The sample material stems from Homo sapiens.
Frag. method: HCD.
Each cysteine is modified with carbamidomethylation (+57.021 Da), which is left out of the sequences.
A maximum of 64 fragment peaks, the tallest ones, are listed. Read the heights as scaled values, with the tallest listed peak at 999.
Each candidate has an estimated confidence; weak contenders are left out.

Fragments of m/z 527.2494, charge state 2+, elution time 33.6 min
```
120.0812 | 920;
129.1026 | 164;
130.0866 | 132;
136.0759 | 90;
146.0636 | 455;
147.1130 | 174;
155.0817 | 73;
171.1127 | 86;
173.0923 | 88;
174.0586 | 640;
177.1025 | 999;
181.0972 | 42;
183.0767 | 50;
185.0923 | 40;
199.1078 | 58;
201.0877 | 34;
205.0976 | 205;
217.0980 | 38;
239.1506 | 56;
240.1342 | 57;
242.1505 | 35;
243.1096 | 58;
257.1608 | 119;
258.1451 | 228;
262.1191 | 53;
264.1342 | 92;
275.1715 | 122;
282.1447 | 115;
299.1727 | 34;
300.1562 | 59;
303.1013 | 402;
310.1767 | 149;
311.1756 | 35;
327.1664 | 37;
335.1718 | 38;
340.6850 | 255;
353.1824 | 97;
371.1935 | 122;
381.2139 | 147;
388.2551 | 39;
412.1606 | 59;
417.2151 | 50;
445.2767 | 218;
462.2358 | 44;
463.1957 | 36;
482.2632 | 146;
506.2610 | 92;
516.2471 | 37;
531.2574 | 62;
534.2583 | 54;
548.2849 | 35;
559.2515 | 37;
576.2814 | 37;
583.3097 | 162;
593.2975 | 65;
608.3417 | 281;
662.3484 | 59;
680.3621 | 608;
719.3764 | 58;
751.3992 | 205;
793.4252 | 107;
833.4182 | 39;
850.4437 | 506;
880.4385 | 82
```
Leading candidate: (ac)-MEAPTTAYK (prob. 0.99)
PTMs: acetylation on the N-terminus; Elemental formula: C46H72N10O16S; Precursor mass error: -0.6 ppm; Matched intensity: 43%; Source protein: Hematopoietic lineage cell-specific protein (HCLS1, P14317); Position in protein: 215-223; Taxon: Homo sapiens
Peak assignments:
147.11: y_1
310.18: y_2
381.21: y_3
482.26: y_4
583.31: y_5
680.36: y_6
340.69: y_6²⁺
751.40: y_7
880.44: y_8
174.06: b_1
303.10: b_2
129.10: y_1-H2O
130.09: y_1-NH3
662.35: y_6-H2O
146.06: a_1
282.14: PTT-H2O internal
300.16: PTT internal
371.19: APTT internal
534.26: PTTAY internal
136.08: imm. Y